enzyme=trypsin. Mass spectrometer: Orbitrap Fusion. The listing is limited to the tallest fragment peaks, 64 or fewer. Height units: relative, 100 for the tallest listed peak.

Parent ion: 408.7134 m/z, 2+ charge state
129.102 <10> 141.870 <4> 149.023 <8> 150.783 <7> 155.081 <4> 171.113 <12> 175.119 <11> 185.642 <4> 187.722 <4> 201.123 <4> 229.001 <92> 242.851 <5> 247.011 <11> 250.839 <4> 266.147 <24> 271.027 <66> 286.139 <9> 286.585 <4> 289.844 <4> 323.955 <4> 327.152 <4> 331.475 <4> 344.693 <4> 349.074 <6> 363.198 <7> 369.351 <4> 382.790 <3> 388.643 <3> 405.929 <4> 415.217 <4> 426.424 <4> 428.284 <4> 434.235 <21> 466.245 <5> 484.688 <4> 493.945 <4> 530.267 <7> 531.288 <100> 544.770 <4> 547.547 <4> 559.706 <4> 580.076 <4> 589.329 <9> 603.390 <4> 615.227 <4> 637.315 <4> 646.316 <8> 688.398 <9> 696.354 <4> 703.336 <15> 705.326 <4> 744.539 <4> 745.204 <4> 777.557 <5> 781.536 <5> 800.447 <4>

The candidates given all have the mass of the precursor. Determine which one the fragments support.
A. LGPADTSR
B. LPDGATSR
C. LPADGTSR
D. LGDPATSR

Answer: D, LGDPATSR.

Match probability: 0.99
Peak assignments:
- y1, 175.119
- y3, 363.198
- y4, 434.235
- y5, 531.288
- y5++, 266.147
- y6, 646.316
- y7, 703.336
- b2, 171.113
- b3, 286.139